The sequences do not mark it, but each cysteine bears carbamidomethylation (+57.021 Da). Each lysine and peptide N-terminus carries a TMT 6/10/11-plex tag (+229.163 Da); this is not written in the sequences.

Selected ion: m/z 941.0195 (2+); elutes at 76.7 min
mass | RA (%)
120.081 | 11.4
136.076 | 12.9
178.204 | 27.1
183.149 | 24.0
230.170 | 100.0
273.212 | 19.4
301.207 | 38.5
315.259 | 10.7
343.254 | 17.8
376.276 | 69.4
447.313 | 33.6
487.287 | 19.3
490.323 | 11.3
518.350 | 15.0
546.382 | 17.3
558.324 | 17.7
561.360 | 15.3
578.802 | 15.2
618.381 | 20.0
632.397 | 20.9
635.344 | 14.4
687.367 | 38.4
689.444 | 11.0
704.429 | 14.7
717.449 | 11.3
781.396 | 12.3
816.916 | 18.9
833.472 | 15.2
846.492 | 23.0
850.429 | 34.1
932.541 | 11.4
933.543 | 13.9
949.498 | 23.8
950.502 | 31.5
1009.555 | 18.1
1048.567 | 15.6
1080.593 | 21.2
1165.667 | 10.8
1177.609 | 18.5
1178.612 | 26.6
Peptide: AWAEYVVEWAAK [almost certain, 99%]
PTMs: only the fixed ones
Precursor error: +0.3 ppm
Intensity explained: 58%
Bond coverage: 11 of 11
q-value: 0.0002
Protein: Small integral membrane protein 15 (Smim15, Q3UTD9)
Position in protein: 6-17
Precursor neutral mass: 1880.024 Da
Assigned peaks: Y immonium at 136.076; tag ion at 230.170; a1 at 273.212; b1 at 301.207; y1 at 376.276; y2 at 447.313; b2 at 487.287; y3 at 518.350; b3 at 558.324; b4 at 687.367; y4 at 704.429; y5 at 833.472; b5 at 850.429; y6 at 932.541; b6 at 949.498; b7 at 1048.567; b8 at 1177.609; b8 isotope at 1178.612

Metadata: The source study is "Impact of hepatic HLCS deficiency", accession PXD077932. Material from Mus musculus was analysed. Recorded for this sample: run type: fraction series; material: liver; genotype: Hlcs floxed; time: 24 h fasted; tmt mix: eGFP-injected control and iCre-injected Hlcs liver knockout; fraction: 11. The enzyme used for digestion was trypsin. Fragment spectra were generated by HCD and measured on Orbitrap Fusion Lumos.